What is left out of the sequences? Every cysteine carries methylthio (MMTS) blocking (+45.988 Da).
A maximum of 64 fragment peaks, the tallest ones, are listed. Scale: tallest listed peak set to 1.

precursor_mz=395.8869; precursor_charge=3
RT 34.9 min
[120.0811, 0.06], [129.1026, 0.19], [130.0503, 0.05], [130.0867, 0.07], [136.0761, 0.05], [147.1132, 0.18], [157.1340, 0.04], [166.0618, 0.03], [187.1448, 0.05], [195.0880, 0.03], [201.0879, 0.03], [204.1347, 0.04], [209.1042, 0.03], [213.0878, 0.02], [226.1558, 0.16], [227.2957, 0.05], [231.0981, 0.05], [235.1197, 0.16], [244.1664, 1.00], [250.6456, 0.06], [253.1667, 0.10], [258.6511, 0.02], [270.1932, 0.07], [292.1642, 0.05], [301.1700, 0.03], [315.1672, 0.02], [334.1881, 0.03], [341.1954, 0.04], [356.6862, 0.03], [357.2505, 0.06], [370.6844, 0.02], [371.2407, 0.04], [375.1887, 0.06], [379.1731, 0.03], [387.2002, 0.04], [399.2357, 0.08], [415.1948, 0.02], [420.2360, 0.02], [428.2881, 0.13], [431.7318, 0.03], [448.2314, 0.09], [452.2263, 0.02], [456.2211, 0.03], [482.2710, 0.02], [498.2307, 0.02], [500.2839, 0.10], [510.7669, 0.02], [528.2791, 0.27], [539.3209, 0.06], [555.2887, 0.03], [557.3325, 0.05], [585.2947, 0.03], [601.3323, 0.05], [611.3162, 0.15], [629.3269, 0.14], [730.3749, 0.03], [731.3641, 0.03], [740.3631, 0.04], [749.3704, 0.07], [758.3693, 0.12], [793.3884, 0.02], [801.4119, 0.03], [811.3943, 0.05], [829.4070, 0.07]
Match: LREETEAIPK
Match confidence: firm, 99%
Alternatives: n/a
Mods: none
Calculated monoisotopic mass: 1184.6401 Da
Matched intensity: 70%
Cleavages seen: 8 of 9
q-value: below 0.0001
Peak annotations: 147.1132 is y1, 244.1664 is y2, 357.2505 is y3, 428.2881 is y4, 557.3325 is y5, 270.1932 is b2, 399.2357 is b3, 528.2791 is b4, 629.3269 is b5, 315.1672 is b5^2+, 758.3693 is b6, 829.4070 is b7, 129.1026 is y1-18, 130.0867 is y1-17, 226.1558 is y2-18, 539.3209 is y5-18, 253.1667 is b2-17, 611.3162 is b5-18, 740.3631 is b6-18, 370.6844 is b6-18^2+, 811.3943 is b7-18, 371.2407 is a3, 500.2839 is a4, 601.3323 is a5, 730.3749 is a6, 801.4119 is a7, 201.0879 is int(EA), 213.0878 is int(ET-18), 231.0981 is int(ET), 415.1948 is int(REE)

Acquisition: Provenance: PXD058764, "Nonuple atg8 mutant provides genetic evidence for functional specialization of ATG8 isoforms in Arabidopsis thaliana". Organism of origin: Arabidopsis thaliana. Sample details: strain: Col-0; material: seedlings, 7-day-old; extract: streptavidin pull-down of biotinylated proteins, on-bead trypsin digest. The sample was digested using trypsin. Fragment spectra were generated by HCD and measured on Orbitrap Exploris 480.